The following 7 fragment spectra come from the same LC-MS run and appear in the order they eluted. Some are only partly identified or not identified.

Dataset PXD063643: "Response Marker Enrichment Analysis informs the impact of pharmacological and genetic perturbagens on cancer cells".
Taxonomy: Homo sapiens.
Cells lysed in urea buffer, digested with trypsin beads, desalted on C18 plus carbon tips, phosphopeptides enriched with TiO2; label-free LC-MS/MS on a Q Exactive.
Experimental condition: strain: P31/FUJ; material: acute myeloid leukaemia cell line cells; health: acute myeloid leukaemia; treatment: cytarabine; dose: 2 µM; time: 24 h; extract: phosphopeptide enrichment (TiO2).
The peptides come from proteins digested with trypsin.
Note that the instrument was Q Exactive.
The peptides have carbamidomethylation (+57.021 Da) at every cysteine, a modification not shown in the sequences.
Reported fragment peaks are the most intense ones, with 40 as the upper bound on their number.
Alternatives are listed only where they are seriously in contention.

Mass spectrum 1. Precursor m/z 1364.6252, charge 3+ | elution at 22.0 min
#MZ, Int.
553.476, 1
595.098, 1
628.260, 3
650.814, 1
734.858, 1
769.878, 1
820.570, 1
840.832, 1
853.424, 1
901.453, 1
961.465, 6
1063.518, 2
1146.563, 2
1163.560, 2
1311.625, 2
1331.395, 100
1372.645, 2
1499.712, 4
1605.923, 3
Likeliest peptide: TQSEESRPQSLQQPATSTTETPAS(ph)PAHTTPQTQSTSGR isolated at M+1 35%; else TQSEESRPQSLQQPATSTTET(ph)PASPAHTTPQTQSTSGR isolated at M+1 10%
The fragments leave the site open.
Annotated peaks (first sequence): 961.47 [y9], 1163.56 [y11 +TT], 650.81 [y12^2+ +H], 734.86 [y14^2+ +PA], 1499.71 [b13], 1311.63 [b25-H3PO4^2+]

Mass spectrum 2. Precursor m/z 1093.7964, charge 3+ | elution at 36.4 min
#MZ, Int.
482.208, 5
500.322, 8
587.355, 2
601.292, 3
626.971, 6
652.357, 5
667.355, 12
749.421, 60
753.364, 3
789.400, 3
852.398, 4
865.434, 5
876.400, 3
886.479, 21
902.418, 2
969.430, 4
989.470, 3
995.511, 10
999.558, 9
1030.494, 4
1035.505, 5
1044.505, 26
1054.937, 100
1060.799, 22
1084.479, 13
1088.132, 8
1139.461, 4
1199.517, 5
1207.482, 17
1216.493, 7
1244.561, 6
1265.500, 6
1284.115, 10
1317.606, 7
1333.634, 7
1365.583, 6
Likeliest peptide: KKSGVSS(ph)DNEDDDDEEDGNYLHPSLFASK isolated at M+1 75%; else KKSGVS(ph)SDNEDDDDEEDGNYLHPSLFASK isolated at M+1 5%
The fragments leave the site open.
Annotated peaks (first sequence): 652.36 [y6], 749.42 [y7 +P], 886.48 [y8 +H], 999.56 [y9 +L], 667.36 [y12^2+ +GNY], 500.32 [b5], 587.36 [b6 +S], 1265.50 [b22^2+], 902.42 [y16-H2O^2+], 1139.46 [y20-H2O^2+], 1244.56 [b12-H3PO4], 1216.49 [b22-H3PO4^2+], 1060.80 [precursor-H3PO4^3+]

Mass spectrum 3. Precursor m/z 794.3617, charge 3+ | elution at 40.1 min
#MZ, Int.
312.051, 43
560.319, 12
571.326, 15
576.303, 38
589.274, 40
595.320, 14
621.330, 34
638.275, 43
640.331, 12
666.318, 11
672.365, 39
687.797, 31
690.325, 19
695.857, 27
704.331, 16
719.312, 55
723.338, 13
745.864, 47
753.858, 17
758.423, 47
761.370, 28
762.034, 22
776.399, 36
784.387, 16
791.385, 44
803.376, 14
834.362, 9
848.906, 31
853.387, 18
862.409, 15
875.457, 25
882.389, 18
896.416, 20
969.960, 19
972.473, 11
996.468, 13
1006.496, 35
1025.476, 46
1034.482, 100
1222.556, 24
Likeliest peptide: TIENQHS(ph)RNDVMVSEWLNK isolated at M+1 99%
Stretches of unproven order: T1-H6, R8-V11, S14-E15, W16-K19
Annotated peaks: 560.32 [y4], 776.40 [y6 +SE], 875.46 [y7 +V], 1006.50 [y8 +M], 745.86 [y12^2+], 723.34 [b6], 687.80 [b11^2+], 848.91 [y14-H3PO4^2+], 969.96 [y16-H3PO4^2+], 1034.48 [y17-H3PO4^2+], 589.27 [b10-H3PO4^2+], 704.33 [b12-H3PO4^2+], 753.86 [b13-H3PO4^2+], 761.37 [precursor-H3PO4^3+]

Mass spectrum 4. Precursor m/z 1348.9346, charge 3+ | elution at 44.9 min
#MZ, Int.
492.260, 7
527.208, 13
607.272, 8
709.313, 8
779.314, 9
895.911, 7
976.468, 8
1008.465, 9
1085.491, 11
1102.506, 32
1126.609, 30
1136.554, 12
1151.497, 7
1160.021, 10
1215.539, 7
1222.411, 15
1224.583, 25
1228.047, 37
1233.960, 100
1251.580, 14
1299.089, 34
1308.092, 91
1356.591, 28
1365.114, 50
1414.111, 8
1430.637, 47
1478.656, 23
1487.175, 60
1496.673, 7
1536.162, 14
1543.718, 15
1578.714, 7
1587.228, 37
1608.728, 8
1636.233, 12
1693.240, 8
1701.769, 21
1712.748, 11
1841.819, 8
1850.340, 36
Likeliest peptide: FVPAENDSILMNPAQDGEVQLS(ph)QNDDKTKGDDTDTR isolated at M+1 90%
Stretches of unproven order: F1-D7, S8-I9, L10-M11, N12-D16, G17-S22, Q23-D25, T28-K29, G30-D31, D32-R36
Annotated peaks: 607.27 [y5], 779.31 [y7 +GD], 1008.47 [y9 +TK], 1136.55 [y10 +K], 1251.58 [y11 +D], 1608.73 [y14 +QND], 1151.50 [y20^2+], 1414.11 [y25^2+], 1536.16 [y27^2+ +LM], 1636.23 [y29^2+ +SI], 895.91 [y16-H3PO4^2+], 1102.51 [y20-H3PO4^2+], 1160.02 [y21-H3PO4^2+], 1308.09 [y24-H3PO4^2+], 1365.11 [y25-H3PO4^2+], 1430.64 [y26-H3PO4^2+], 1487.18 [y27-H3PO4^2+], 1543.72 [y28-H3PO4^2+], 1587.23 [y29-H3PO4^2+], 1701.77 [y31-H3PO4^2+], 1841.82 [y33-H2O^2+], 1850.34 [y34-H3PO4^2+], 527.21 [int PAEND]

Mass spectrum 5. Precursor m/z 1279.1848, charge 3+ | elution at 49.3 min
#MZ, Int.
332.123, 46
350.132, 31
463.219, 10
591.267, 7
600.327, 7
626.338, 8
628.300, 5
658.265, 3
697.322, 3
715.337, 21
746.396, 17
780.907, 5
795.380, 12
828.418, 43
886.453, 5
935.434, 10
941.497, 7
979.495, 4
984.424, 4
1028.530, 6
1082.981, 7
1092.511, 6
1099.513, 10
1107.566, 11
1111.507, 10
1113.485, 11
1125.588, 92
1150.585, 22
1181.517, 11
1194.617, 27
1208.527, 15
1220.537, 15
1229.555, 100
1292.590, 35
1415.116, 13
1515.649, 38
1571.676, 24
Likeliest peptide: DSFIENSSSNCTSGSS(ph)KPNS(ph)PSIS(ph)PSILSNTEHK 25%; else DSFIENS(ph)SSNCTSGSSKPNS(ph)PSIS(ph)PSILSNTEHK 10%; else DSFIENSS(ph)SNCTSGSSKPNS(ph)PSIS(ph)PSILSNTEHK 10%; else DSFIENSSS(ph)NCTSGSSKPNS(ph)PSIS(ph)PSILSNTEHK 10%
The fragments leave the site open.
Annotated peaks (first sequence): 628.30 [y5], 715.34 [y6 +S], 828.42 [y7 +L], 941.50 [y8 +I], 1028.53 [y9 +S], 1125.59 [y10 +P], 1292.59 [y11 +S(ph)], 795.38 [y14^2+ +PSI], 984.42 [y17^2+ +PNS(ph)], 350.13 [b3 +DSF], 463.22 [b4 +I], 697.32 [y6-H2O], 1107.57 [y10-H2O], 1194.62 [y11-H3PO4], 746.40 [y14-H3PO4^2+], 935.43 [y17-H3PO4^2+], 1082.98 [y19-H3PO4^2+], 332.12 [b3-H2O]

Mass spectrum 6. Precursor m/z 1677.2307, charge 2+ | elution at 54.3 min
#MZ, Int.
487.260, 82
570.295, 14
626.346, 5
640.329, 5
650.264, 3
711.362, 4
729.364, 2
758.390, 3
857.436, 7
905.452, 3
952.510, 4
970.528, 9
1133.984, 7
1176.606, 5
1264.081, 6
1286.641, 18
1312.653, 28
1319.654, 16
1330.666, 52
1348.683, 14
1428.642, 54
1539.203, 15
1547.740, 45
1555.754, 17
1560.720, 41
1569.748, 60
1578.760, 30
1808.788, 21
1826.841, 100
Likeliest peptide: TVAISDAAQLPHDYCTT(ph)PGGTLFSTT(ph)PGGTR isolated at M+1 80%
Annotated peaks: 487.26 [y5], 1428.64 [y14], 729.36 [b8], 857.44 [b9 +Q], 970.53 [b10 +L], 1319.65 [b13 +PHD], 570.30 [y6-H3PO4], 650.26 [y6-H2O], 758.39 [y8-H3PO4], 905.45 [y9-H3PO4], 1176.61 [y12-H3PO4], 1330.67 [y14-H3PO4], 640.33 [b7-H2O], 711.36 [b8-H2O], 952.51 [b10-H2O], 1826.84 [b17-H3PO4]

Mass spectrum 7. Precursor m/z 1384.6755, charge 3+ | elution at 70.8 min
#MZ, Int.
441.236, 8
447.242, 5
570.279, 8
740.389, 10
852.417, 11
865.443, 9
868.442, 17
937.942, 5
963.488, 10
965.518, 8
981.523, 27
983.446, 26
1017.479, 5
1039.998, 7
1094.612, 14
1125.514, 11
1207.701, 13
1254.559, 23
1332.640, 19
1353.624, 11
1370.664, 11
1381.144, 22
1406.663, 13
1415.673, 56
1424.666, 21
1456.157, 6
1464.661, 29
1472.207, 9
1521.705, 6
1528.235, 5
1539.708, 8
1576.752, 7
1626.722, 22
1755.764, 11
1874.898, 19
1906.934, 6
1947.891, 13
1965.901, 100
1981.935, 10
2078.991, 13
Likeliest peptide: unassigned